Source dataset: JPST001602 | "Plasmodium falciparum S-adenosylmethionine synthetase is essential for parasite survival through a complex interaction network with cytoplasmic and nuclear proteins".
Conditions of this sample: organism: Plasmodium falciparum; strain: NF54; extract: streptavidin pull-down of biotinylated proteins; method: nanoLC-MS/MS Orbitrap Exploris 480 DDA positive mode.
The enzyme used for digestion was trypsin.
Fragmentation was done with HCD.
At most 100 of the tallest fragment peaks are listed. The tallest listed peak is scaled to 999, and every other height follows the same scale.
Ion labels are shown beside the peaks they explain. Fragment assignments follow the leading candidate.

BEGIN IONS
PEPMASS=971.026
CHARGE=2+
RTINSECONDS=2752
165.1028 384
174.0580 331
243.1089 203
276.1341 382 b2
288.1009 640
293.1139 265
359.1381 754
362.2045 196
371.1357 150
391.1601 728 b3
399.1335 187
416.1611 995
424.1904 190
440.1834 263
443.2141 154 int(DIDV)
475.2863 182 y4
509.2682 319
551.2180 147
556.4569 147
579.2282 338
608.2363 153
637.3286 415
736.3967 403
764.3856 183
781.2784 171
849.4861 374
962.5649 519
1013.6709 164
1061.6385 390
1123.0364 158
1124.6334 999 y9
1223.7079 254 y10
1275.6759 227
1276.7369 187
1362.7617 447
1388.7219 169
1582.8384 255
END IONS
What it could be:
1) FQDIDVVPYYLINLTK (90%)
Modified residues: none
Intensity explained: 22%
Backbone bonds with an ion: 5 of 15
Precursor neutral mass: 1940.037 Da
Order not fixed by the main ion series: F1-Q2, I4-V6, P8-I12, N13-K16